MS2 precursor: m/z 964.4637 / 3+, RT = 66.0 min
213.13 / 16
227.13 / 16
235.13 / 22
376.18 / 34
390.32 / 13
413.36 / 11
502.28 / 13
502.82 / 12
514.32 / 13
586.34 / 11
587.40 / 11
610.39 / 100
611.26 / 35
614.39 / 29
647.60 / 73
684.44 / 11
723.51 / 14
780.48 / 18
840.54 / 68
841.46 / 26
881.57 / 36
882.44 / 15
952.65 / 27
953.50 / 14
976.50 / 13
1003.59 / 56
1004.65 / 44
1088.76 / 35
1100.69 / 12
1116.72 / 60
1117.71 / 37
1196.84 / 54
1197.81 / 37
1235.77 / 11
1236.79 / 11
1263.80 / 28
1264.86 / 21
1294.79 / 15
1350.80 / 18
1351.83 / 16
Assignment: RTENLPEYIFYDGPPFATGLPHYGH (99%)
Mods: none
Formula: C136H187N33O38
Monoisotopic mass: 2890.3715 Da
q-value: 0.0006
Measured neutral mass: 2890.369 Da
Termini: one end was not made by the enzyme
Fragment assignments:
- 213.13: y2
- 376.18: y3
- 502.28: b8²⁺
- 610.39: y5
- 611.26: y5 iso1
- 614.39: b5
- 647.60: y12²⁺
- 723.51: y6
- 780.48: y7
- 840.54: b7
- 841.46: b7 iso1
- 881.57: y8
- 882.44: y8 iso1
- 952.65: y9
- 953.50: y9 iso1
- 1003.59: b8
- 1004.65: b8 iso1
- 1116.72: b9
- 1117.71: b9 iso1
- 1196.84: y11
- 1197.81: y11 iso1
- 1235.77: a10
- 1263.80: b10
- 1264.86: b10 iso1
- 1350.80: y13
- 1351.83: y13 iso1

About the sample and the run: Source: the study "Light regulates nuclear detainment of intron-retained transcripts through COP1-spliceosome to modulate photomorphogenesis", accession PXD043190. Taxonomy: Arabidopsis thaliana. Sample details: genotype: DCS4 overexpression (Flag tag); treatment: immunoprecipitation bait DCS4 (Flag tag). Cleavage enzyme: trypsin. The fragmentation method was HCD, and the measurements were made on Orbitrap Fusion. Expect fragment mass errors of up to 0.5 m/z.